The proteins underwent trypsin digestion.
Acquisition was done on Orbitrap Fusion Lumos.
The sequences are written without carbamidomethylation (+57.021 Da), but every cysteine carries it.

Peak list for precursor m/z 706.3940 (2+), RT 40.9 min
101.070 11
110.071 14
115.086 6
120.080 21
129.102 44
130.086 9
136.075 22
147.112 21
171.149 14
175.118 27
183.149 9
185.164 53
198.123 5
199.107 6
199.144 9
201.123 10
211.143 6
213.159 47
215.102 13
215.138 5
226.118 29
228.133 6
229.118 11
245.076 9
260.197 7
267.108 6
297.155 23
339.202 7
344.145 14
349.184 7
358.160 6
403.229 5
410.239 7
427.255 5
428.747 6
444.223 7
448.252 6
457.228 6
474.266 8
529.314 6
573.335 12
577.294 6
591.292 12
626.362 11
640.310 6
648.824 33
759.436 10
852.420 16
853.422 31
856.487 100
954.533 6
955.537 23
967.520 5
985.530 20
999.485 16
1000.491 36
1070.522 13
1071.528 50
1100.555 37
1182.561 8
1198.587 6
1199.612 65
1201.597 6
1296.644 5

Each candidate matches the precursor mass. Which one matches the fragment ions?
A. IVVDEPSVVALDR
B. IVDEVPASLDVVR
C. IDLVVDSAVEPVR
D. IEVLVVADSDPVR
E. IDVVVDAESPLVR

Option A.

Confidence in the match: high
Fragment ions: 856.487 -> y8, 185.164 -> a2, 213.159 -> b2, 1100.555 -> y10, 175.118 -> y1, 985.530 -> y9, 344.145 -> int VDE, 573.335 -> y5, 759.436 -> y7, 474.266 -> y4, 428.747 -> y8²⁺, 427.255 -> b4, 967.520 -> y9-H2O, 403.229 -> y3
Apparently also in the isolation window: LPQAFFQEVSSR, charge 2, m/z 704.86; its peaks: 211.143 -> b2, 339.202 -> b3, 349.184 -> y3, 410.239 -> b4, 448.252 -> y4, 577.294 -> y5, 852.420 -> y7, 999.485 -> y8, 1070.522 -> y9, 1198.587 -> y10